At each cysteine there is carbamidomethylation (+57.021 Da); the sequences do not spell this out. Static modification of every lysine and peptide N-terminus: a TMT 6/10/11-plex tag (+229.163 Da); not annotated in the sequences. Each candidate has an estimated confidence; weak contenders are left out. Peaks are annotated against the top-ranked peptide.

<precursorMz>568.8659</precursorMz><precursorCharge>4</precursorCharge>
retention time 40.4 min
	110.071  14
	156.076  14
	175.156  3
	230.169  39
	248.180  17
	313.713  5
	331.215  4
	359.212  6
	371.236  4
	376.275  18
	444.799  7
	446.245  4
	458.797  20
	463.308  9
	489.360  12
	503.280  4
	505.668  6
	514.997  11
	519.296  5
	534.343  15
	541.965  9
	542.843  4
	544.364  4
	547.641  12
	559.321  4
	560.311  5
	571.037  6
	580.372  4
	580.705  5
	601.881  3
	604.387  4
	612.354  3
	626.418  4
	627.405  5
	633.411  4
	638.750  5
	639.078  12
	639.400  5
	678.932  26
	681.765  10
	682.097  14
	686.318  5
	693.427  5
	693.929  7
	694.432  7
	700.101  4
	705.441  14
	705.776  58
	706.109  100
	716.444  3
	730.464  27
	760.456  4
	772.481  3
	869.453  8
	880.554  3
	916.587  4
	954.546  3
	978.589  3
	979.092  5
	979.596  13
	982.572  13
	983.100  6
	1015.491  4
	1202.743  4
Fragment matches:
* 230.17 = tag ion
* 331.22 = a1
* 359.21 = b1
* 376.28 = y1
* 446.25 = b2
* 458.80 = b4^2+
* 463.31 = y2
* 515.00 = b8^3+
* 534.34 = y3
* 542.84 = b6^2+
* 544.36 = y6^2+
* 580.37 = b10^3+
* 580.71 = b10^3+ M+1
* 627.41 = int. KPAT
* 633.41 = y4
* 638.75 = y12^3+
* 678.93 = y9^2+
* 730.46 = y5
* 916.59 = b4
Plausible peptides:
* ESLKPATKPVASK [0.99]
Mods: only the fixed ones
Formula: C92[13C]16H186N20[15N]4O27
Monoisotopic mass: 2271.4337 Da
Precursor error: +0.3 ppm
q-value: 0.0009
Protein: Microtubule-associated protein 1B (Map1b, P14873)
Neutral mass: 2271.434 Da

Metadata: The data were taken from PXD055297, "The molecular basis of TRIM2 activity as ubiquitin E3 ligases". Species listed for the study: Homo sapiens and Mus musculus. Protease: trypsin. Fragment ions were generated by HCD.